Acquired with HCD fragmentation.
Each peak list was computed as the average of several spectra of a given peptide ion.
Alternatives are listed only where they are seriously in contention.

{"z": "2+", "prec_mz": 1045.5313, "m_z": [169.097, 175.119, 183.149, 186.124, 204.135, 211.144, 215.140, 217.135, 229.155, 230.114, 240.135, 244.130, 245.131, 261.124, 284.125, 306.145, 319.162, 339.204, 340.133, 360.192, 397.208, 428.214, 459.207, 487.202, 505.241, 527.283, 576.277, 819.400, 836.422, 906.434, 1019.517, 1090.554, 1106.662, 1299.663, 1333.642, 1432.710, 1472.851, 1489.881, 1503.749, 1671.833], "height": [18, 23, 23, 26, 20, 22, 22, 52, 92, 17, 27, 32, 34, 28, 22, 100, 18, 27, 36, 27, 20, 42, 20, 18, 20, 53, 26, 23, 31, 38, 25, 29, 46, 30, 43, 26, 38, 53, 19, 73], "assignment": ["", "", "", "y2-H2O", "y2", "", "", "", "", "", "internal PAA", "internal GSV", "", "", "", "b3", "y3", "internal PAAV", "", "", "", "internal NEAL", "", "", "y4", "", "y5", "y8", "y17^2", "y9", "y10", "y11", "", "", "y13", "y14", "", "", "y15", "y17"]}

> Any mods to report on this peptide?
Modifications to report: none.

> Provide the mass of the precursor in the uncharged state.
In daltons, 2089.048, from (m/z − 1.00728) × 2.

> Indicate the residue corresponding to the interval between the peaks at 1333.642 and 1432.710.
With a residue mass of 99.068, valine (V) matches the gap of 99.068.

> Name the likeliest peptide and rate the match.
TGFLPAAVNEALSGSVAWDGK - confident, 99%

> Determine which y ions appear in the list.
y2, y3, y4, y5, y8, y9, y10, y11, y13, y14, y15 and y17.

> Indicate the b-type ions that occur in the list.
b3.

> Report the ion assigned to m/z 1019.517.
Identity of m/z 1019.517: y10 - the last 10 residues (LSGSVAWDGK), charge 1+.